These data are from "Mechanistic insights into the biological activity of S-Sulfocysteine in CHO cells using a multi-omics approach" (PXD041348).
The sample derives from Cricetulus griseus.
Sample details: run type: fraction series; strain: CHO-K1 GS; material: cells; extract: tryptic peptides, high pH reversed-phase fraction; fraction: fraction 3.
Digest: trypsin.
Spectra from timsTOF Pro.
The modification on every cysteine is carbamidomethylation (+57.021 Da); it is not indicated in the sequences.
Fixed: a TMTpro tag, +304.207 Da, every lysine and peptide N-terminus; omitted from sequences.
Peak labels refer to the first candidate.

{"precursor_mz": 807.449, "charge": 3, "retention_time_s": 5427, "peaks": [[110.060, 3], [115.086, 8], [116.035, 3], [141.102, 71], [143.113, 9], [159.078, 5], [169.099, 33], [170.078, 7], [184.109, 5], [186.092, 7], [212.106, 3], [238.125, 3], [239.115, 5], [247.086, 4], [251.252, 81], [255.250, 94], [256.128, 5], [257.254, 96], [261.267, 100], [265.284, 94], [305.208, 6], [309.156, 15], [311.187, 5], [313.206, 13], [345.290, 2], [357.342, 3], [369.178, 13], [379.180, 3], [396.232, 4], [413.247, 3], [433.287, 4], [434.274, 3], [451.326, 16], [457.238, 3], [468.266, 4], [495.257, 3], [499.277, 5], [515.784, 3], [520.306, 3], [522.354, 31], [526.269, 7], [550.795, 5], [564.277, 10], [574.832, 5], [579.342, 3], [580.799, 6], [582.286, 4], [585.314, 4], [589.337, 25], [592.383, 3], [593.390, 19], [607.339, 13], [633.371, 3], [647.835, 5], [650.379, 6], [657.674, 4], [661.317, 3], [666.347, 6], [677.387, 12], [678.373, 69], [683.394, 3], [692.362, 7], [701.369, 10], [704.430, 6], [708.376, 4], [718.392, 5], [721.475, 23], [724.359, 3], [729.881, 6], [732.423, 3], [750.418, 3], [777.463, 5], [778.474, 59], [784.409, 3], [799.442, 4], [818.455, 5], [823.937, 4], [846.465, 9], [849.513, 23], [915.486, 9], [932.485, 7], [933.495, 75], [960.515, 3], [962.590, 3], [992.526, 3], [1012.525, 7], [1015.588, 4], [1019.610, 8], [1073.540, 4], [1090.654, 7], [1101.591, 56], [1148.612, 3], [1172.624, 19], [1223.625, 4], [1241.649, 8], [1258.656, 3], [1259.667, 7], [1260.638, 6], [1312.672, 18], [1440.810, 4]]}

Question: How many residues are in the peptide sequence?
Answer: 21 residues.

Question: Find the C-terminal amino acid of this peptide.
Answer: Lysine [K].

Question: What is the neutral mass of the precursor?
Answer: From (m/z − 1.00728) × 3 we get 2419.325 Da.

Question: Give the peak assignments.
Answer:
m/z 451.326: y(1) +K
m/z 522.354: y(2) +A
m/z 593.390: y(3) +A
m/z 778.474: y(5) +GQ
m/z 849.513: y(6) +A
m/z 962.590: y(7) +L
m/z 1019.610: y(8) +G
m/z 1090.654: y(9) +A
m/z 520.306: b(2) +QS
m/z 607.339: b(3) +S
m/z 678.373: b(4) +A
m/z 846.465: b(6) +PA
m/z 933.495: b(7) +S
m/z 1101.591: b(9) +PA
m/z 1172.624: b(10) +A
m/z 1259.667: b(11) +S
m/z 704.430: y(4)-NH3
m/z 915.486: b(7)-H2O
m/z 1012.525: b(8)-H2O
m/z 1241.649: b(11)-H2O
m/z 1312.672: b(12)-H2O
m/z 579.342: a(3)
m/z 650.379: a(4)
m/z 256.128: int SAP
m/z 495.257: int PASPAA

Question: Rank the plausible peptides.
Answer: QSSAPASPAASAAGLAGQAAK (0.99)